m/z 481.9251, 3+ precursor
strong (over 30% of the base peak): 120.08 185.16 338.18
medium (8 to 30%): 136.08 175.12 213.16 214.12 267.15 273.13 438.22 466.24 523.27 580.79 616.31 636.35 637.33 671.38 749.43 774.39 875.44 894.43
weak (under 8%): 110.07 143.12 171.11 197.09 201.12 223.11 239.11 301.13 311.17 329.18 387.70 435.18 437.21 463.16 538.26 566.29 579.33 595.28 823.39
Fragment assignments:
338.18	y2+
185.16	a2+
213.16	b2+
875.44	y7+
637.33	y5+
774.39	y6+
616.31	y11++
580.79	y10++
175.12	y1+
136.08	Imm-Y
523.27	y9++
438.22	y7++
387.70	y6++
110.07	Imm-H
143.12	internal VA-CO
437.21	internal HAID
566.29	y4+
239.11	internal TH
171.11	internal VA
Top hit: IVAN[+0.9840]GITHAIDYR (near certain)
Monoisotopic mass: 1442.7518 Da; Intensity explained: 63%; Backbone bonds with an ion: 9 of 12; Protein match: Enoyl reductase (ER) domain-containing protein (PLOB_00011468, A0ABN8QZ56); Protein positions: 218-230; Species: Porites lobata; Residues the ladder does not order: I1-V2, G5-I6, I10-D11

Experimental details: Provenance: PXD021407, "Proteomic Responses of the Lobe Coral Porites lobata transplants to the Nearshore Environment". Source species: Porites lobata. Recorded for this sample: material: coral fragment; extract: host S9 post-mitochondrial protein fraction, tryptic digest. Proteins were cut into peptides with trypsin. Spectra from Q Exactive, fragmentation method HCD.